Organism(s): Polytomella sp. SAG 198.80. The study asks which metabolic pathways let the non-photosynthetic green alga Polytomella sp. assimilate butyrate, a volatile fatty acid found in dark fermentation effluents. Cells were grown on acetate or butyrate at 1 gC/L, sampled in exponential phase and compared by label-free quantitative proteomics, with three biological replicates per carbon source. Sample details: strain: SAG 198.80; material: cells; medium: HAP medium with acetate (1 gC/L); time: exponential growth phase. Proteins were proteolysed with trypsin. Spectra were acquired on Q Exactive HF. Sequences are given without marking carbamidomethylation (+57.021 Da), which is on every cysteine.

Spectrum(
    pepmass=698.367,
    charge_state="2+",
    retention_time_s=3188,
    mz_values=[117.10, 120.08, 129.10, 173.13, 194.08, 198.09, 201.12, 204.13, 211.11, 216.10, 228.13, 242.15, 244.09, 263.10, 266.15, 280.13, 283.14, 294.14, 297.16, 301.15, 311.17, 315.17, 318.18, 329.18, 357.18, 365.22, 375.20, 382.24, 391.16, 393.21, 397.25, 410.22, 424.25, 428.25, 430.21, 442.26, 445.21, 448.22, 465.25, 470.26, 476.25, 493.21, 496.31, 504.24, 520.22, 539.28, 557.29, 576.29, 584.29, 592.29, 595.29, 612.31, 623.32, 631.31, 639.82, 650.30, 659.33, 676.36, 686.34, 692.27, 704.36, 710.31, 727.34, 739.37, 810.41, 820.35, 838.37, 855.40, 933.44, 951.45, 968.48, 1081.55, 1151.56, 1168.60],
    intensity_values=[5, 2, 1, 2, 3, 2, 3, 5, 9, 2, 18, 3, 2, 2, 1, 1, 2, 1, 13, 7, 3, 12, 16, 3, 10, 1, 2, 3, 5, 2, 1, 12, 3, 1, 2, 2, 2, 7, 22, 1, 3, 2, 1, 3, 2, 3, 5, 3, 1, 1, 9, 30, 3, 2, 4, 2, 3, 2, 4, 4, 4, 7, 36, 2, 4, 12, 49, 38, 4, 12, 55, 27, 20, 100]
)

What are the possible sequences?
VQSLLQDFFNGK
Conf.: 99%

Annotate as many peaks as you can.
{"y(10)": 1168.60, "y(8)": 968.48, "y(7)-NH3": 838.37, "y(7)": 855.40, "y(6)": 727.34, "y(5)": 612.31, "y(4)": 465.25, "b(2)": 228.13, "y(3)": 318.18, "b(3)-H2O": 297.16, "y(8)-NH3": 951.45, "b(3)": 315.17, "LQD internal": 357.18, "y(5)-NH3": 595.29, "b(2)-NH3": 211.11, "y(6)-NH3": 710.31, "y(4)-NH3": 448.22, "y(3)-NH3": 301.15, "QDF internal": 391.16, "y(2)": 204.13, "y(11)-H2O(2+)": 639.82, "LQDF internal": 504.24, "QSL-H2O internal": 311.17, "SL internal": 201.12, "y(10)-NH3(2+)": 576.29, "LQ internal": 242.15, "QSL internal": 329.18, "QSLL internal": 442.26, "QS internal": 216.10, "QD internal": 244.09, "DF internal": 263.10, "F immonium": 120.08, "SL-CO internal": 173.13, "QS-H2O internal": 198.09, "LLQD internal": 470.26, "y(1)-H2O": 129.10, "b(4)": 428.25}

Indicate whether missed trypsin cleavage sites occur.
No, none.